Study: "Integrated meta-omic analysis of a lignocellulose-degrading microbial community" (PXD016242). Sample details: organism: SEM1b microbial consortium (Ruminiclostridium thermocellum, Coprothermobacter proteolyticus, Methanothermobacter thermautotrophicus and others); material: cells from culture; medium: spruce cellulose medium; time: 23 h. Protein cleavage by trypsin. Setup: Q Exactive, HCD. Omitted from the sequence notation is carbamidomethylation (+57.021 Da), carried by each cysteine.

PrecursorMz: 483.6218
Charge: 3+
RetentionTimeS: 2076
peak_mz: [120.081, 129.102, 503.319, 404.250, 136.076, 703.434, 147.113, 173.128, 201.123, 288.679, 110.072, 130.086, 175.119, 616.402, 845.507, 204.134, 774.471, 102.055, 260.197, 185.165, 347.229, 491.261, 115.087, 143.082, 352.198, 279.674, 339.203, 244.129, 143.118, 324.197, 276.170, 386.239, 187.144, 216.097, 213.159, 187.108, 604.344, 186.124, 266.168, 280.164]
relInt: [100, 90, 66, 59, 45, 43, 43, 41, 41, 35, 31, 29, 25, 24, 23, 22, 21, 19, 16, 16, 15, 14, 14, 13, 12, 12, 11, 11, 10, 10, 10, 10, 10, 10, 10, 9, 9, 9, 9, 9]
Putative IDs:
- FKNTIAASLVGSIK, 99%
Mods: none; Chemical formula: C66H113N17O19; Mass error: +2.6 ppm; Explained intensity: 72%; Bond coverage: 11 of 13; Source protein: Oligopeptidase F (Cthe_2452, A3DI75); Measured neutral mass: 1447.844 Da; Residues whose order the peaks leave open: F1-K2, N3-T4
Assigned peaks:
m/z 147.113: y1 +K
m/z 260.197: y2 +I
m/z 347.229: y3 +S
m/z 404.250: y4 +G
m/z 503.319: y5 +V
m/z 616.402: y6 +L
m/z 703.434: y7 +S
m/z 774.471: y8 +A
m/z 845.507: y9 +A
m/z 276.170: b2 +FK
m/z 491.261: b4 +NT
m/z 604.344: b5 +I
m/z 129.102: y1-H2O
m/z 130.086: y1-NH3
m/z 386.239: y4-H2O
m/z 115.087: int(AA-CO)
m/z 143.082: int(AA)
m/z 173.128: int(SL-CO)
m/z 185.165: int(LV-CO)
m/z 201.123: int(SL)
m/z 213.159: int(LV)
m/z 216.097: int(NT)
m/z 244.129: int(VGS)
m/z 120.081: imm F